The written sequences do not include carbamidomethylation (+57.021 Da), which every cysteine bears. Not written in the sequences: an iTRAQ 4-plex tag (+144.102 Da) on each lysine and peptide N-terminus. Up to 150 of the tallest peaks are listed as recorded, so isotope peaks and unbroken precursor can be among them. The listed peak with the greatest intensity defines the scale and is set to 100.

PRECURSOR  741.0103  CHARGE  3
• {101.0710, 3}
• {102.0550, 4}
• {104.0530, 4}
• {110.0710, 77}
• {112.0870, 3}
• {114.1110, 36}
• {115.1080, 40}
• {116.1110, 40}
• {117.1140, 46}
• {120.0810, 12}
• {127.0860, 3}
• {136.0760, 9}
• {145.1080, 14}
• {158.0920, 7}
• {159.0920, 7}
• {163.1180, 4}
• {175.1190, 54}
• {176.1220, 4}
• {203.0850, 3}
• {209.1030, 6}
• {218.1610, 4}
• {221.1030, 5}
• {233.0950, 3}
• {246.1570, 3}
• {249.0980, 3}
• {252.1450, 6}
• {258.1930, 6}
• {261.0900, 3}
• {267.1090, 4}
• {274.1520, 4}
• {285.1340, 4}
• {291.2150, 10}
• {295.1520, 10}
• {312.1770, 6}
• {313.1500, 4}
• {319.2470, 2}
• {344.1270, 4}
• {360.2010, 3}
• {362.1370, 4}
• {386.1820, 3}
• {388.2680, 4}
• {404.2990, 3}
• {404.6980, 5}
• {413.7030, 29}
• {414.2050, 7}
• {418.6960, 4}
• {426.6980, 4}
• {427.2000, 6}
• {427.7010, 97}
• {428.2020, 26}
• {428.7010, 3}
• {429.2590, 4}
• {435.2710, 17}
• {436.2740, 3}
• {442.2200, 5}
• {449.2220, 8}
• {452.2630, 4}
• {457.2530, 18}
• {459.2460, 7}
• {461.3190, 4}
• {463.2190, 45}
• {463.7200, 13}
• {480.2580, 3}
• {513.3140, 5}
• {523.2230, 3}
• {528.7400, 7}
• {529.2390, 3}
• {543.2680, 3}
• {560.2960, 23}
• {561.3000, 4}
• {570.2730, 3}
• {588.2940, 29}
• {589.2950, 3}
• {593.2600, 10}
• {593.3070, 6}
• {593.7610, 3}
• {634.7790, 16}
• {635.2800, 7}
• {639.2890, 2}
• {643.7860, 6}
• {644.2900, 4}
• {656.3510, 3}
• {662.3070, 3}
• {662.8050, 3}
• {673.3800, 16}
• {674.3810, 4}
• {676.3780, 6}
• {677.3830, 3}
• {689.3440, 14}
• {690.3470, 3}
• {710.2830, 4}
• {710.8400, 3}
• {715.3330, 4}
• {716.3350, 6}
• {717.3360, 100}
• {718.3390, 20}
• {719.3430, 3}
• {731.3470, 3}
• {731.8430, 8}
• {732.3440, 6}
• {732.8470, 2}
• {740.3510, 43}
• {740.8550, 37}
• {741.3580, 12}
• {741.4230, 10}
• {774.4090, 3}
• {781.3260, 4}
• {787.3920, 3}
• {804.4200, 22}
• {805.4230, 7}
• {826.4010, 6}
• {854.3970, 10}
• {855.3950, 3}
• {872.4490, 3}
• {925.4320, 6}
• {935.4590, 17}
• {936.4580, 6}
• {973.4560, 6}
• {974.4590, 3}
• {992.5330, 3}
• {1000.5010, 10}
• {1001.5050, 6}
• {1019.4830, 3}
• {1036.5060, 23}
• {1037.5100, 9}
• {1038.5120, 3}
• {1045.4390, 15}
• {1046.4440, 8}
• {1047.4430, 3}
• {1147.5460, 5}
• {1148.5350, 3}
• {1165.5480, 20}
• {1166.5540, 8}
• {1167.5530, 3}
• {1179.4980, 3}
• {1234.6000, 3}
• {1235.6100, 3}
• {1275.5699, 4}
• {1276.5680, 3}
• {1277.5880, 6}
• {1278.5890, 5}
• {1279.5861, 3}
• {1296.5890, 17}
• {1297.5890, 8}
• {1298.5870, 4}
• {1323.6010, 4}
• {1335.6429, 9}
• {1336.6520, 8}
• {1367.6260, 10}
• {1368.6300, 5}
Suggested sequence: PSQMEHAMETMMLTFHR (99%)
Formula: C91[13C]3H149N26[15N]O27S4; Calculated mass: 2220.0070 Da; Cleavages seen: 14 of 16; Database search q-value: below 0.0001; Order not fixed by the main ion series: P1-Q3
Identified fragments: Imm-Q (101.0710), Imm-E (102.0550), Imm-M (104.0530), Imm-H (110.0710), Imm-R-NH3 (112.0870), reporter (114.1110), reporter (115.1080), reporter (116.1110), reporter (117.1140), Imm-F (120.0810), intact tag (145.1080), y1-NH3+ (158.0920), y1+ (175.1190), y1+ isotope (176.1220), internal-AM (203.0850), internal-HA (209.1030), internal-TM (233.0950), internal-EH-H2O (249.0980), internal-ME (261.0900), internal-EH (267.1090), internal-FH (285.1340), y2-NH3+ (295.1520), y2+ (312.1770), internal-MET-H2O (344.1270), internal-MET (362.1370), internal-TFH (386.1820), b6-H2O++ (418.6960), b6++ (427.7010), b6++ isotope (428.2020), b6++ 2nd isotope (428.7010), a3+ (429.2590), y3-NH3+ (442.2200), b3+ (457.2530), y3+ (459.2460), b7++ (463.2190), b7++ isotope (463.7200), b8++ (528.7400), b8++ isotope (529.2390), y4-NH3+ (543.2680), y4+ (560.2960), y4+ isotope (561.3000), b4+ (588.2940), b4+ isotope (589.2950), b9++ (593.2600), b9++ isotope (593.7610), b10-H2O++ (634.7790), b10-H2O++ isotope (635.2800), b10++ (643.7860), b10++ isotope (644.2900), y5-NH3+ (656.3510), y5+ (673.3800), y5+ isotope (674.3810), a5+ (689.3440), a5+ isotope (690.3470), b5+ (717.3360), b5+ isotope (718.3390), b5+ 2nd isotope (719.3430), y6-NH3+ (787.3920), y6+ (804.4200), y6+ isotope (805.4230), a6+ (826.4010), b6+ (854.3970), b6+ isotope (855.3950), b7+ (925.4320), y7+ (935.4590), y7+ isotope (936.4580), y8-NH3+ (1019.4830), y8+ (1036.5060), y8+ isotope (1037.5100), y8+ 2nd isotope (1038.5120), y9-H2O+ (1147.5460), y9+ (1165.5480), y9+ isotope (1166.5540), y9+ 2nd isotope (1167.5530), y10+ (1296.5890), y10+ isotope (1297.5890), y10+ 2nd isotope (1298.5870), y11+ (1367.6260), y11+ isotope (1368.6300)

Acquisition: Origin (species): Mus musculus. Conditions of this sample: material: sperm; itraq mix: Cmtm4 knockout and wild type. For digestion, trypsin was used. Data acquired on Q Exactive.